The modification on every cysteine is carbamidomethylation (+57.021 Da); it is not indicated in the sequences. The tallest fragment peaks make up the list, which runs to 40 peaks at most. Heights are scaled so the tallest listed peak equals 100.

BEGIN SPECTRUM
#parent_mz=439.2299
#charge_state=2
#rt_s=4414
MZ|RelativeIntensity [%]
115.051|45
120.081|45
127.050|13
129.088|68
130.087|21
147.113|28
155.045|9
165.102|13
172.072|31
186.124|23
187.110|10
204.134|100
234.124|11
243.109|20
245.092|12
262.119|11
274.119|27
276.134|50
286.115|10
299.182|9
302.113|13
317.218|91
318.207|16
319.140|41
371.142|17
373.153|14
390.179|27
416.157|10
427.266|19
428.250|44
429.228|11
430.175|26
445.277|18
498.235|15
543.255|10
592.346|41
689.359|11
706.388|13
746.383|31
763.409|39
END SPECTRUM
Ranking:
1) [+43.0058]-AGNFQLGK 0.85
Modified residues: carbamylation on the N-terminus
Precursor error: -0.1 ppm
Protein: Ecp2 effector protein-like domain-containing protein (CKM354_001128400, A0A9P3CWS1)
Residues: 100-107
Observed mass: 876.445 Da
Order not fixed by the main ion series: none
Interpreted peaks: 115.05 b1, 120.08 imm F, 130.09 y1-NH3, 147.11 y1, 172.07 b2, 186.12 y2-H2O, 187.11 y2-NH3, 204.13 y2, 234.12 int(NF-CO), 262.12 int(NF), 276.13 int(FQ), 286.12 b3, 317.22 y3, 319.14 int(GNF), 390.18 int(NFQ), 416.16 b4-NH3, 427.27 y4-H2O, 428.25 y4-NH3, 445.28 y4, 592.35 y5, 689.36 y6-NH3, 706.39 y6, 746.38 y7-NH3, 763.41 y7

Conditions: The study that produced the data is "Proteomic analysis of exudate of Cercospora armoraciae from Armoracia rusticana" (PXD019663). The sample was taken from Cercospora armoraciae. Proteolysis: trypsin. Source instrument: Orbitrap Fusion Lumos.